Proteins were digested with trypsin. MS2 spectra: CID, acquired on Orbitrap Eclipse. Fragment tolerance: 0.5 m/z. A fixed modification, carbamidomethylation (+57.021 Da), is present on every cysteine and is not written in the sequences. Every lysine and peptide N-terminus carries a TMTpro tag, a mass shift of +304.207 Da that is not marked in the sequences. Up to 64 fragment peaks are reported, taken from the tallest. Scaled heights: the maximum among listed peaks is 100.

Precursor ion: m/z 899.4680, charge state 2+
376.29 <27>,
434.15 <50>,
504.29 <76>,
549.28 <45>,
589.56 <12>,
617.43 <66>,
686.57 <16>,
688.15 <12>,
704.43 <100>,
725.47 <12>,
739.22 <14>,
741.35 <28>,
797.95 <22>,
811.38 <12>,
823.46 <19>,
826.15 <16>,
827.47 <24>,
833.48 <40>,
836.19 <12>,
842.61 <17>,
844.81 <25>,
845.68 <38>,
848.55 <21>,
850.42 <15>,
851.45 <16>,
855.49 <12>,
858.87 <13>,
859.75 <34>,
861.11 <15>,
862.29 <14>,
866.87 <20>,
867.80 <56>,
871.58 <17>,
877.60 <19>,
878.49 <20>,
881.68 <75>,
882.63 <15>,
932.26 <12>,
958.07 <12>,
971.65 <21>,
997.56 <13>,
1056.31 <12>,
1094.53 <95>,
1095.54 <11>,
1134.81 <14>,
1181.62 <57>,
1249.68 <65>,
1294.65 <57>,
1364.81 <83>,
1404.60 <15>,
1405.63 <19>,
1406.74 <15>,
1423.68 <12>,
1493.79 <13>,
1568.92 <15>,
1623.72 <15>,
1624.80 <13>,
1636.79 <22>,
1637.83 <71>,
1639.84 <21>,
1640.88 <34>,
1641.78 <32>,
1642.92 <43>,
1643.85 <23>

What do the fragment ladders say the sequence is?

Taking the precursor at m/z 899.4680 with its charge of 2+, we get a neutral mass of 1796.921 Da.

y ladder (C-terminus first), start = water + proton (19.018):
y? 434.15: +415.13 = a gap of unknown composition
y? 549.28: +115.13 = D
y? 827.47: +278.19 = a gap that may be D + Y, or F + M, or M + M(+15.99) (this step gives no order)
y? 997.56: +170.09 = a gap that may be A + V, or G + L/I (this step gives no order)
y? 1094.53: +96.97 = P
y? 1181.62: +87.09 = S
y? 1294.65: +113.03 = L/I
Final y -> MH+: 503.28 = a gap that may be A + Q, after taking off the terminal +304.21 (this step gives no order)

Here is the b series, read from the N-terminus and starting from a proton (1.007):
b1 376.29: +375.28 = A with the terminal +304.21
b2 504.29: +128.00 = Q
b3 617.43: +113.14 = L/I
b4 704.43: +87.00 = S
b? 971.65: +267.22 = a gap of unknown composition
b? 1134.81: +163.16 = Y
b? 1249.68: +114.87 = D
b? 1364.81: +115.13 = D
b? 1623.72: +258.91 = a gap that may be C(+57.02) + V, or M + Q (this step gives no order)
Last b -> MH+ - H2O (whole peptide): 156.20 = R

Sequence with mass gaps: AQLSP[gap 170.09]YDD[gap 258.91]R. Read L as L or I.

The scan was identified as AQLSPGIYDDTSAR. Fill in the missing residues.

Gap 170.09 -> GI (170.106)
Gap 258.91 -> TSA (259.117)
Peptide mass: 1796.923 Da (calculated).

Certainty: very strong
Labelled peaks: b1 = 376.29; y4 = 434.15; b2 = 504.29; y5 = 549.28; a3 = 589.56; b3 = 617.43; b4-H2O = 686.57; b4 = 704.43; y7 = 827.47; b7 = 971.65; y9 = 997.56; y10 = 1094.53; y10 13C = 1095.54; b8 = 1134.81; y11 = 1181.62; b9 = 1249.68; y12 = 1294.65; b10 = 1364.81; b13 = 1623.72; b13 13C = 1624.80